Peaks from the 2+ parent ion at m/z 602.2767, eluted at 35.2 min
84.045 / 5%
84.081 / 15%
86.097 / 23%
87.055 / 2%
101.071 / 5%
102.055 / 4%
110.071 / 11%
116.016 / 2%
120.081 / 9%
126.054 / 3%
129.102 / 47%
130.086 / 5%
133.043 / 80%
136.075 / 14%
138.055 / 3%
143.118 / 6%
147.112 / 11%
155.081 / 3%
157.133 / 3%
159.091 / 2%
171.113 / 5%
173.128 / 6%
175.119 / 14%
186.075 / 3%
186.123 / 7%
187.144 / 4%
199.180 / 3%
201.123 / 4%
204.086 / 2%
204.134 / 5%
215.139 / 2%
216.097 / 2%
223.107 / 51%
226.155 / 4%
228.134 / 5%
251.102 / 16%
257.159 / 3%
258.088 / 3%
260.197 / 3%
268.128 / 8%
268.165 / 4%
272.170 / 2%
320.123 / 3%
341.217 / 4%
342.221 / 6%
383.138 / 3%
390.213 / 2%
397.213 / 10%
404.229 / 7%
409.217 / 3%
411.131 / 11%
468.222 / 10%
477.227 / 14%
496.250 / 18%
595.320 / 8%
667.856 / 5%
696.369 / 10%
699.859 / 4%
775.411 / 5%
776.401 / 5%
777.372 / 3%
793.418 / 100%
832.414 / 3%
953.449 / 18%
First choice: SYC[Carbamidomethyl]PTVSAYR
Confidence in the match: 0.99
Mods: carbamidomethylation on C3
Calculated mass: 1202.5390 Da
Mass error: -0.1 ppm
Share of listed intensity explained: 60%
Backbone bonds with an ion: 7 of 9
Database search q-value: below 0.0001
Stretches of unproven order: S1-Y2, A8-Y9
What each peak is:
133.043,immonium C(cam)
136.075,immonium Y
173.128,int TV-CO
175.119,y1
201.123,int TV
223.107,a2
251.102,b2
258.088,int C[Carbamidomethyl]P
383.138,a3
397.213,y7^2+
409.217,y3
411.131,b3
468.222,y8-H2O^2+
477.227,y8^2+
496.250,y4
595.320,y5
696.369,y6
775.411,y7-H2O
793.418,y7
953.449,y8

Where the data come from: Organism: Nasonia vitripennis. The proteins had been digested by trypsin. The experiment used Q Exactive HF as its mass spectrometer.